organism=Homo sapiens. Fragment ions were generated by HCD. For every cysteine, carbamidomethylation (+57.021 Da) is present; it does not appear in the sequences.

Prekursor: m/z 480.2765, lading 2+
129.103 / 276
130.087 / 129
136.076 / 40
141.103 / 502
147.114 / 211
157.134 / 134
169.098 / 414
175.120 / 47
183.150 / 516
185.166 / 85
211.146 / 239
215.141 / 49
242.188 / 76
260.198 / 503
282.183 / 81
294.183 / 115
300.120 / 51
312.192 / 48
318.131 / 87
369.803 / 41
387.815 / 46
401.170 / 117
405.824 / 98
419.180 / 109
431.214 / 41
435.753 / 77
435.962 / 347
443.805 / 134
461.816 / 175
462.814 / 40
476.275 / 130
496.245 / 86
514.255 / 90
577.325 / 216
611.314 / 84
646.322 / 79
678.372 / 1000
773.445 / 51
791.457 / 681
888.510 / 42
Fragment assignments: 147.114 -> y1 +K, 260.198 -> y2 +I, 476.275 -> y4 +SE, 577.325 -> y5 +T, 678.372 -> y6 +T, 791.457 -> y7 +L, 888.510 -> y8 +P, 169.098 -> b2 +AP, 282.183 -> b3 +L, 129.103 -> y1-H2O, 130.087 -> y1-NH3, 242.188 -> y2-H2O, 773.445 -> y7-H2O, 435.753 -> y8-H2O^2, 141.103 -> a2, 183.150 -> PL-CO internal, 211.146 -> PL internal, 215.141 -> LT internal, 294.183 -> PLT-H2O internal, 300.120 -> TSE-H2O internal, 312.192 -> PLT internal, 318.131 -> TSE internal, 419.180 -> TTSE internal, 431.214 -> TSEI internal
Interpretation: APLTTSEIK 99%
Intensity explained: 77%
Bond coverage: 7 of 8
Protein: Adhesion G protein-coupled receptor E1 (ADGRE1, Q14246)
Position in protein: 500-508
Organism: Homo sapiens
Precursor neutral mass: 958.538 Da
Order not fixed by the main ion series: S6-E7